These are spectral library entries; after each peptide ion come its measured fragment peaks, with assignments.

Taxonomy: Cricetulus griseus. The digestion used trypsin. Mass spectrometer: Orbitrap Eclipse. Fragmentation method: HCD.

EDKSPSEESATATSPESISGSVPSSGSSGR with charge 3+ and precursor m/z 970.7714
```
734.341 100% (y8)
1064.494 52% (y12)
977.464 26% (y11)
1490.706 15% (y16)
367.673 13% (y8^2+)
1420.594 12% (b14)
745.852 12% (y16^2+)
920.444 10% (y10)
833.398 9% (y9)
1402.585 8% (b14-18)
1333.580 7% (b13)
314.135 7% (b6-17^2+)
1177.574 7% (y13)
1264.612 7% (y14)
1577.725 6% (y17)
1232.522 6% (b12)
858.369 6% (b17-18^2+)
296.125 6%
1060.450 5% (b10)
1384.585 5%
1046.479 4% (y12-18)
1646.722 4% (b16)
1143.473 4% (b11-18)
637.285 4% (y7)
227.103 4% (int. PE)
701.801 4% (b14-18^2+)
409.210 4%
1161.491 4% (b11)
692.798 4%
1030.444 4% (b21-18^2+)
906.408 4%
755.324 4% (b7-18)
1315.548 4% (b13-18)
745.340 3%
427.219 3% (int. PESI)
658.293 3% (b13-18^2+)
460.201 3% (b4)
915.403 3% (b18-17^2+)
867.853 3%
834.415 3%
1422.597 3%
550.259 3% (y6)
1233.556 3%
737.330 3% (y16-17^2+)
789.367 3% (y17^2+)
823.862 3% (b16^2+)
1071.479 3%
989.419 3% (b9)
401.169 3% (int. SPSE)
1021.434 3%
798.358 3%
902.373 3% (b8)
917.407 2%
1042.436 2% (b10-18)
867.369 2% (b17^2+)
780.850 2% (y17-17^2+)
717.324 2% (y8-17)
961.445 2% (y21^2+)
331.160 2% (int. DKS)
443.173 2% (b4-17)
313.150 2% (int. DKS-18)
```
Confidence in the match: 0.99

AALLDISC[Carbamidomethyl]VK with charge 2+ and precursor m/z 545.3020
```
721.354 100% (y6)
588.327 78%
120.080 72%
834.436 62% (y7)
129.102 61% (y1-18)
757.437 59%
256.164 40% (b3)
587.333 38%
136.075 38%
513.316 32%
735.377 28%
115.087 27% (a2)
147.112 26% (y1)
606.327 26% (y5)
493.245 26% (y4)
201.124 25%
863.456 24%
175.119 23%
227.176 22%
127.086 21%
199.181 20%
219.113 19%
215.139 19%
947.531 18% (y8)
143.081 18% (b2)
191.118 18%
687.407 18%
660.379 16%
211.145 16%
155.081 15%
157.133 15%
159.092 15%
871.478 15%
130.087 15% (y1-17)
547.320 13%
639.814 12%
484.246 12%
187.071 12%
953.490 11%
229.118 11%
507.247 11%
406.218 11% (y3)
487.276 11%
529.313 10%
157.098 10%
473.530 10%
384.186 10%
183.113 10%
204.134 10%
197.129 9%
185.128 9%
419.215 9%
954.460 9%
333.157 9%
538.951 9%
948.546 8%
175.481 8%
256.135 8%
159.767 8%
337.157 7%
```
Confidence in the match: 0.99

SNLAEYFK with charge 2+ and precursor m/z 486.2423
```
202.082 100% (b2)
657.317 70% (y5)
541.299 68%
546.297 68%
659.381 67%
173.128 62%
770.406 56% (y6)
201.122 54%
772.462 51%
147.113 42% (y1)
129.102 41% (y1-18)
294.181 38% (y2)
586.287 36% (y4)
270.144 35%
120.081 32% (imm F)
170.060 29%
157.060 28%
341.182 26%
159.092 24%
457.242 21% (y3)
658.331 20%
199.181 19%
185.055 19% (b2-17)
136.076 19% (imm Y)
318.127 19%
654.379 19%
314.209 19%
115.050 18%
290.132 18%
174.087 17% (a2)
130.086 17% (y1-17)
149.071 15%
110.072 15%
364.150 14% (int. AEY)
185.128 13%
459.271 13%
785.411 12%
175.118 12%
867.429 12% (y7-17)
157.134 11%
102.055 10% (imm E)
159.076 10%
369.176 9% (b4-17)
167.044 9%
482.263 9%
568.279 9% (y4-18)
185.164 8%
169.134 8%
104.053 8%
227.175 8%
638.199 7%
477.728 7% (precursor-17^2+)
132.081 7%
144.080 7%
187.110 7%
130.065 7%
496.266 7%
```
Confidence in the match: 0.99

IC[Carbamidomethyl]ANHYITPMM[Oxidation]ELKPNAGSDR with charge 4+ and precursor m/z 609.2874
```
716.333 100% (y7)
187.144 61% (int. IT-28)
731.338 46% (y13^2+)
487.899 36% (y13^3+)
215.139 35% (int. IT)
740.720 26%
699.339 25%
175.118 24% (y1)
626.663 23%
740.397 22%
759.323 20% (b6)
617.299 18% (y11^2+)
774.354 18% (y20^3+)
596.265 16% (b5)
355.069 16%
199.180 15%
955.445 15% (b8-18)
750.366 15%
844.423 15% (y8)
185.165 14%
283.144 14%
863.421 14%
682.818 14% (y12^2+)
466.568 13%
274.123 12% (b2)
243.134 12% (int. EL)
741.070 12%
464.769 12%
479.255 12% (y9^2+)
258.146 11%
422.712 11% (y8^2+)
235.117 11%
782.373 11%
973.457 11% (b8)
534.774 11% (y10-18^2+)
758.361 11%
699.851 11%
191.118 11%
876.472 11%
872.414 11% (b7)
929.334 10%
957.508 10% (y9)
920.438 10%
940.004 10%
903.483 10%
904.474 10%
822.443 10%
768.684 10%
724.345 10%
772.904 10%
434.204 9% (y4)
261.091 9%
753.021 9%
201.086 9%
201.124 9%
232.140 9%
532.252 9%
820.400 9%
975.529 9%
663.678 9%
721.013 8% (y19^3+)
245.097 8%
380.167 8% (b6^2+)
244.165 8%
```
Confidence in the match: 0.95
Close rivals: IC[Carbamidomethyl]ANHYITPM[Oxidation]MELKPNAGSDR - 0.05

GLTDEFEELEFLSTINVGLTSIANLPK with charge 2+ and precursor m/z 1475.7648
```
1527.875 100% (y15)
1013.597 87% (y10)
1226.713 77% (y12)
1640.963 56% (y16)
1789.013 50%
1917.073 48% (y18)
244.165 43% (y2)
542.329 42% (y5)
1788.026 40% (y17)
1440.842 39% (y14)
1034.462 31% (b9)
1163.512 29% (b10)
1339.791 26% (y13)
2031.165 24%
921.386 21% (b8)
742.446 21% (y7)
1310.578 21% (b11)
1423.670 21% (b12)
1112.661 19% (y11)
2160.216 19% (y20 isotope)
843.503 18% (y8)
774.336 16% (b7-18)
792.348 15% (b7)
1405.664 15% (b12-18)
1424.643 15%
357.247 15% (y3)
2030.202 15%
1919.114 14%
655.414 14% (y6)
956.577 13% (y9)
1035.482 13%
645.281 12% (b6-18)
1016.454 12% (b9-18)
2159.228 12% (y20)
864.366 11%
519.247 11% (int. FEEL)
1790.060 10%
903.380 10% (b8-18)
2288.188 10%
1593.693 10%
648.279 9%
231.617 9%
983.545 9%
1406.691 9%
887.421 9%
770.426 9%
516.232 9% (b5)
570.234 9%
1253.507 8%
635.302 7%
210.510 6%
```
Confidence in the match: 0.99